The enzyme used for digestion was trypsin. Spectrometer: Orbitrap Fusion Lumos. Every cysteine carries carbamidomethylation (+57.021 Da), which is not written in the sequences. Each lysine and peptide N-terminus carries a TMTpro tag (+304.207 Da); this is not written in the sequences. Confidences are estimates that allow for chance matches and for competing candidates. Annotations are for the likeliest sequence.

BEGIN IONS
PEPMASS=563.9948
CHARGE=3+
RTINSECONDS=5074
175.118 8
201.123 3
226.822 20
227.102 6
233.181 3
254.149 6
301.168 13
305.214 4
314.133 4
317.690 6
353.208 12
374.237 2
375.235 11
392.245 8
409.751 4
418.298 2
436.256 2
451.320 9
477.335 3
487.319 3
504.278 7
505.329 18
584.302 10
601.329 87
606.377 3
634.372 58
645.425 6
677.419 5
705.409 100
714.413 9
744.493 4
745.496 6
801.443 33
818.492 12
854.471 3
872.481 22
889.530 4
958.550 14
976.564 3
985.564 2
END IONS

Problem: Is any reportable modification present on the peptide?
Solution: Modifications to report: none.

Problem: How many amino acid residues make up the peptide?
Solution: A total of 13 residues.

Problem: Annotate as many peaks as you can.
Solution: 175.118 -> y1 +R, 375.235 -> y3 +SL, 504.278 -> y4 +E, 601.329 -> y5 +P, 301.168 -> y5++, 714.413 -> y6 +L, 801.443 -> y7 +S, 872.481 -> y8 +A, 985.564 -> y9 +L, 392.245 -> b1 +S, 505.329 -> b2 +I, 634.372 -> b3 +E, 705.409 -> b4 +A, 818.492 -> b5 +L, 889.530 -> b6 +A, 976.564 -> b7 +S, 584.302 -> y5-NH3, 854.471 -> y8-H2O, 487.319 -> b2-H2O, 958.550 -> b7-H2O, 477.335 -> a2, 606.377 -> a3, 201.123 -> internal SL, 227.102 -> internal PE, 314.133 -> internal PES, 305.214 -> intact tag

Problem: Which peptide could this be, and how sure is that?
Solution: SIEALASLPESLR
Probability correct: 0.99
Alternatives: none

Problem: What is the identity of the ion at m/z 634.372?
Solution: The ion b3 accounts for m/z 634.372: the first 3 residues (SIE), charge 1+.

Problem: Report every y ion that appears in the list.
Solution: y1, y3, y4, y5, y6, y7, y8 and y9.

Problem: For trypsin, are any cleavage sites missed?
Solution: Missed cleavages: none.

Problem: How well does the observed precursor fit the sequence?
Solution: The error is -0.5 ppm relative to the theoretical m/z of 563.9951.